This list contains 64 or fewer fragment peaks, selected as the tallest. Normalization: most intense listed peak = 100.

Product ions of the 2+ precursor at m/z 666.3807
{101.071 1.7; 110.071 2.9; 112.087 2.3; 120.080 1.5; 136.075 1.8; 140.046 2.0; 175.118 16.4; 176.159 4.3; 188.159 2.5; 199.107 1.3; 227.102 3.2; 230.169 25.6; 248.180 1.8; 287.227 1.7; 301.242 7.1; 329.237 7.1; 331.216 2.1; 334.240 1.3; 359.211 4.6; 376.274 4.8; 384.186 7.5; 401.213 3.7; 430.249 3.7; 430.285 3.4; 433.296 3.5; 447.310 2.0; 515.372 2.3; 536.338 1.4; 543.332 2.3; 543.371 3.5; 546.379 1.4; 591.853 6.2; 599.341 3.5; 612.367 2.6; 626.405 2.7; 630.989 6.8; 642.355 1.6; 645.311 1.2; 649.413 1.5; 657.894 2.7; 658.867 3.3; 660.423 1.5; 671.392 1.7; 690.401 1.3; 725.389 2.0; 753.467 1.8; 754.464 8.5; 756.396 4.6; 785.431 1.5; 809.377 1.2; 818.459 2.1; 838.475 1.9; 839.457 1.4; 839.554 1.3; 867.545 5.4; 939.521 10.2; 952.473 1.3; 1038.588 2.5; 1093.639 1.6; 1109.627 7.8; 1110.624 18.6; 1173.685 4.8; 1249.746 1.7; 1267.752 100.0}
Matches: {"[+229.1629]-VTLM[+15.9949]QIPER": "99%"}
Modifications: a TMT 6/10/11-plex tag on the N-terminus and oxidation on M4
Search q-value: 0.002
Precursor neutral mass: 1330.747 Da
Fragment ions: imm(Q) = 101.071, imm(R-NH3) = 112.087, y1 = 175.118, tag ion = 230.169, a1 = 301.242, b1 = 329.237, y3-NH3 = 384.186, y3 = 401.213, b2 = 430.285, a3 = 515.372, b3 = 543.371, b4-CH4SO = 626.405, y5 = 642.355, b4 = 690.401, y6-CH4SO = 725.389, b5-CH4SO = 754.464, b5 = 818.459, y7-CH4SO = 838.475, b6-CH4SO = 867.545, y8-CH4SO = 939.521, b8-CH4SO = 1093.639

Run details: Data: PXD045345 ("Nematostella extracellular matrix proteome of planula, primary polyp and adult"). Source species: Nematostella vectensis. The proteins had been digested by trypsin. Instrument = Q Exactive.